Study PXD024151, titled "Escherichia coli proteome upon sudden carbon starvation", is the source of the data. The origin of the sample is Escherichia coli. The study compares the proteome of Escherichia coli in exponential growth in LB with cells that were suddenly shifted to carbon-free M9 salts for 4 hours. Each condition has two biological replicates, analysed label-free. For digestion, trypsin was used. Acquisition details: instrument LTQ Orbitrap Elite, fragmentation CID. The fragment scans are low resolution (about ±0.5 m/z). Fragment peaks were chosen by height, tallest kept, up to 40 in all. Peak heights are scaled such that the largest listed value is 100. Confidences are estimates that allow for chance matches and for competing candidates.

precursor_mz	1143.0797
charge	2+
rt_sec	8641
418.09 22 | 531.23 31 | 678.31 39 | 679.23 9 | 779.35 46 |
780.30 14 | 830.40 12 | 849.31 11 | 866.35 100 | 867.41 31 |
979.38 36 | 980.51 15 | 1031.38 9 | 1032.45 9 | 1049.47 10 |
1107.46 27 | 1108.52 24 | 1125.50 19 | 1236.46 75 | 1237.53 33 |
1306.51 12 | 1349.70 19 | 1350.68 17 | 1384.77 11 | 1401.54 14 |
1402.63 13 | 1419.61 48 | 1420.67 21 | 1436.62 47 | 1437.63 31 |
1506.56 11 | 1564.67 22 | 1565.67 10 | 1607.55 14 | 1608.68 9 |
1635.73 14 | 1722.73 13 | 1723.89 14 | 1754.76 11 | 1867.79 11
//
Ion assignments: 418.09 (y3) | 531.23 (y4) | 678.31 (y5) | 779.35 (y6) | 866.35 (y7) | 979.38 (y8) | 1107.46 (y9) | 1236.46 (y10) | 1349.70 (y11) | 1436.62 (y12) | 1564.67 (y13) | 1635.73 (y14) | 1722.73 (y15) | 849.31 (b8) | 1049.47 (b10) | 1306.51 (b12) | 1419.61 (b13) | 1506.56 (b14) | 1607.55 (b15) | 1754.76 (b16) | 1867.79 (b17) | 1031.38 (b10-H2O) | 1032.45 (b10-NH3) | 1401.54 (b13-H2O) | 679.23 (y5 isotope) | 780.30 (y6 isotope) | 867.41 (y7 isotope) | 980.51 (y8 isotope) | 1237.53 (y10 isotope) | 1350.68 (y11 isotope) | 1420.67 (b13 isotope) | 1437.63 (y12 isotope) | 1565.67 (y13 isotope) | 1608.68 (b15 isotope) | 1723.89 (y15 isotope)
First choice: FNVTTSAQSIEQLSTFLNER
Assignment confidence: 99%
Alternatives: none in contention
Molecular formula: C99H157N27O35 | Calculated mass: 2284.1335 Da | Error: +4.9 ppm | Share of listed intensity explained: 92% | Bond coverage: 13 of 19 | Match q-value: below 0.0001 | Protein: Anaerobic glycerol-3-phosphate dehydrogenase subunit A (glpA, P0A9C1) | Location: 486-505 | Species: Escherichia coli